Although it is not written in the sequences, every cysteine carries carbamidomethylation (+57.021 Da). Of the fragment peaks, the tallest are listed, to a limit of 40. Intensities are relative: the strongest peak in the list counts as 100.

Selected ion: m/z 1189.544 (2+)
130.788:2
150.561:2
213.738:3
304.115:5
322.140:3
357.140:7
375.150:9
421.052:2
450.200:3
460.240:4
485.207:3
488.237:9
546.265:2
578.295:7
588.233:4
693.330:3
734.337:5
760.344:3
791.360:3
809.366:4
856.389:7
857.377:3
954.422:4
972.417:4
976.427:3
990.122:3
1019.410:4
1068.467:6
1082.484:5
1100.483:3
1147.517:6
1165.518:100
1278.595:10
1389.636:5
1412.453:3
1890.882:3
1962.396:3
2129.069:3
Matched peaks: 578.295 [y5], 693.330 [y6 +D], 856.389 [y7 +Y], 1068.467 [y9 +PD], 1165.518 [y10 +P], 1278.595 [y11 +I], 1890.882 [y16], 304.115 [b3 +TDS], 375.150 [b4 +A], 488.237 [b5 +I], 809.366 [b8 +YTG], 972.417 [b9 +Y], 1100.483 [b10 +Q], 1147.517 [y10-H2O], 1389.636 [y12-NH3], 357.140 [b4-H2O], 734.337 [b7-H2O], 791.360 [b8-H2O], 954.422 [b9-H2O], 1082.484 [b10-H2O], 460.240 [a5], 322.140 [int(YTG)], 450.200 [int(TGYQ)], 588.233 [int(PPDYD)]
Peptide call: TDSAIYTGYQIPPDYDSLCAK
Probability correct: 99%
Also possible: none
PTMs: only the fixed ones | Chemical formula: C105H156N24O37S | Share of listed intensity explained: 84% | Backbone bonds with an ion: 11 of 20 | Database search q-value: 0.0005 | Protein match: Biotin carboxylase (lpg2664, Q5ZS55) | Residues: 367-387 | Protein's organism: Legionella pneumophila

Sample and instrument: The study covers Legionella pneumophila subsp. pneumophila and Legionella pneumophila subsp. pneumophila str. Philadelphia 1. Experimental condition: strain: Philadelphia 1 (ATCC 33152); extract: StrepXT affinity purification, SDS-PAGE gel band. The proteins underwent trypsin digestion. Source instrument: Orbitrap Exploris 240.